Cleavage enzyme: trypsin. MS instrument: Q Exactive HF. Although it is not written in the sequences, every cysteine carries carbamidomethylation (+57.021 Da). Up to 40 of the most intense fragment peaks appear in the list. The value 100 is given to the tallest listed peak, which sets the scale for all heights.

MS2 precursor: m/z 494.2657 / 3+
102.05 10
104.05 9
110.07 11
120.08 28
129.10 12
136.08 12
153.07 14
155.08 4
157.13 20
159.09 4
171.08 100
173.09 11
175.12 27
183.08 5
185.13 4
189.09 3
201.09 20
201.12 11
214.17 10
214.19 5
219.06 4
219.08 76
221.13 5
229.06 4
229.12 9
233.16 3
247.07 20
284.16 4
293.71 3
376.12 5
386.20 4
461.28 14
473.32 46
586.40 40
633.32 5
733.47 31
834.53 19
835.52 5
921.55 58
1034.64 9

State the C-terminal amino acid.
Arginine, symbol R.

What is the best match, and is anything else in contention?
1. DMEALSTFLGLKR, firm

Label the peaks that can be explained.
102.05 is E immonium, 104.05 is M immonium, 120.08 is F immonium, 157.13 is int AL-28, 171.08 is int ST-18, 173.09 is int EA-28, 175.12 is y1, 183.08 is int EA-18, 185.13 is int AL, 189.09 is int ST, 201.09 is int EA, 201.12 is int LS, 219.08 is a2, 229.06 is b2-18, 247.07 is b2, 293.71 is y5^2, 376.12 is b3, 461.28 is y8^2, 473.32 is y4, 586.40 is y5, 733.47 is y6, 834.53 is y7, 921.55 is y8, 1034.64 is y9

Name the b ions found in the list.
b2 and b3.